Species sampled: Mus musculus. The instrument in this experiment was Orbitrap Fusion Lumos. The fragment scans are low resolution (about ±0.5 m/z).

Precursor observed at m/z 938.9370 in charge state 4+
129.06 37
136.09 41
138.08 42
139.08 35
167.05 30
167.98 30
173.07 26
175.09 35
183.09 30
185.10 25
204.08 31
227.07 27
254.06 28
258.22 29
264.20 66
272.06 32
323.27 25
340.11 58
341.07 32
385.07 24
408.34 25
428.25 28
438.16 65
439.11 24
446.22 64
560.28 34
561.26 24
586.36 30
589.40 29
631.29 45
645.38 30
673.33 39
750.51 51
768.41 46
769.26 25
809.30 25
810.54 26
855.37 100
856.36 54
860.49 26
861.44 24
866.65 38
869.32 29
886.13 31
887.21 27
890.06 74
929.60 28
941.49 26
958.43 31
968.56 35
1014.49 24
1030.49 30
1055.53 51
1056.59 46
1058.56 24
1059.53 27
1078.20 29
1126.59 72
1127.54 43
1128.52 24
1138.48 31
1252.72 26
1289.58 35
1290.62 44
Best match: NRS(+79.97)PPPGTAPTPGPSSAQDSPSSPIYASISHANPSSR
Est. probability: 95%
Modifications: phosphorylation on S3
Chemical formula: C155H243N48O59P
Error: -1.0 ppm
Cleavages seen: 16 of 36
From protein: Whirlin (Whrn, Q80VW5)
Residues the ladder does not order: N1-S3, P4-A9, P10-T11, P12-D19, P21-S23, P24-I25, P34-S36
Ions assigned: 136.09 = imm(Y); 175.09 = y1+; 254.06 = b2-NH3+; 340.11 = b3-H3PO4+; 428.25 = y4-H2O+ or y8++; 438.16 = b3+; 439.11 = b3+ isotope; 446.22 = y4+; 560.28 = y5+; 631.29 = y6+; 645.38 = y12++; 750.51 = y14++; 768.41 = y7+; 855.37 = y8+; 856.36 = y8+ isotope; 860.49 = b9-H3PO4+ or y26-H2O+++; 866.65 = y26+++; 869.32 = b8-H2O+; 886.13 = y17++; 929.60 = y18++; 941.49 = b9-NH3+; 958.43 = b9+; 968.56 = y9+; 1055.53 = y10+; 1058.56 = b11-H3PO4+; 1126.59 = y11+; 1138.48 = b11-H2O+; 1289.58 = y12+